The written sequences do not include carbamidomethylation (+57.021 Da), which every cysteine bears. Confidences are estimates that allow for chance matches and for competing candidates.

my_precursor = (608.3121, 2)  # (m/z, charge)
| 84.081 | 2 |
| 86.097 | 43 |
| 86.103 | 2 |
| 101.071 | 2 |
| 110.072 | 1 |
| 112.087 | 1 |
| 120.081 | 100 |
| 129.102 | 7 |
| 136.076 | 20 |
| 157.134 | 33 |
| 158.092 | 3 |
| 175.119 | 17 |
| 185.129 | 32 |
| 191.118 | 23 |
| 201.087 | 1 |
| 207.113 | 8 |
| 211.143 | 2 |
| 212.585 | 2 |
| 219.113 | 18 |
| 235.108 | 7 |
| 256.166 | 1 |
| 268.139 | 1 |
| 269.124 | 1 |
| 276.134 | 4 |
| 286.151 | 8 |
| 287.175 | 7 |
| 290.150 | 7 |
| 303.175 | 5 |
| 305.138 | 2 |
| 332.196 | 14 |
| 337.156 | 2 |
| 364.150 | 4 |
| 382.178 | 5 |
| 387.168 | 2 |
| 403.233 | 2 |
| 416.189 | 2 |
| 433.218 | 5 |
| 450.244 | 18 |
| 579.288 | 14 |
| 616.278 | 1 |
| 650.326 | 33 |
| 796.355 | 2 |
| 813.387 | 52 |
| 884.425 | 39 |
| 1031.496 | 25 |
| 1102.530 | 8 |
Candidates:
  LAFAYAEFQR [0.99]
Mods: none | Elemental formula: C58H82N14O15 | Precursor error: +1.0 ppm | Share of listed intensity explained: 94% | Backbone bonds with an ion: 9 of 9 | From protein: Adenylosuccinate lyase (HYPDE_33463, N0BE12) | Location: 157-166 | Precursor neutral mass: 1214.610 Da | Stretches of unproven order: none
Annotated peaks:
| 84.081 | 2 | = ?
| 86.097 | 43 | = L/I immonium
| 86.103 | 2 | = ?
| 101.071 | 2 | = Q immonium
| 110.072 | 1 | = ?
| 112.087 | 1 | = R-NH3 immonium
| 120.081 | 100 | = F immonium
| 129.102 | 7 | = ?
| 136.076 | 20 | = Y immonium
| 157.134 | 33 | = a2
| 158.092 | 3 | = y1-NH3
| 175.119 | 17 | = y1
| 185.129 | 32 | = b2
| 191.118 | 23 | = int(AF-CO)
| 201.087 | 1 | = int(AE)
| 207.113 | 8 | = int(AY-CO)
| 211.143 | 2 | = ?
| 212.585 | 2 | = ?
| 219.113 | 18 | = int(AF)
| 235.108 | 7 | = int(AY)
| 256.166 | 1 | = ?
| 268.139 | 1 | = ?
| 269.124 | 1 | = ?
| 276.134 | 4 | = int(FQ)
| 286.151 | 8 | = y2-NH3
| 287.175 | 7 | = ?
| 290.150 | 7 | = int(AFA)
| 303.175 | 5 | = y2
| 305.138 | 2 | = ?
| 332.196 | 14 | = b3
| 337.156 | 2 | = ?
| 364.150 | 4 | = int(YAE)
| 382.178 | 5 | = int(FAY)
| 387.168 | 2 | = ?
| 403.233 | 2 | = b4
| 416.189 | 2 | = ?
| 433.218 | 5 | = y3-NH3
| 450.244 | 18 | = y3
| 579.288 | 14 | = y4
| 616.278 | 1 | = ?
| 650.326 | 33 | = y5
| 796.355 | 2 | = y6-NH3
| 813.387 | 52 | = y6
| 884.425 | 39 | = y7
| 1031.496 | 25 | = y8
| 1102.530 | 8 | = y9

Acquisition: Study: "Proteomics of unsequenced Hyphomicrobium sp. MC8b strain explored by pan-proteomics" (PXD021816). The sample comes from Hyphomicrobium sp. MC8b. Experimental condition: strain: MC8b; material: cells; medium: mineral minimal medium; time: exponential phase; genome: PRJEB40967. Digestion enzyme: trypsin. For these measurements the instrument was Q Exactive HF.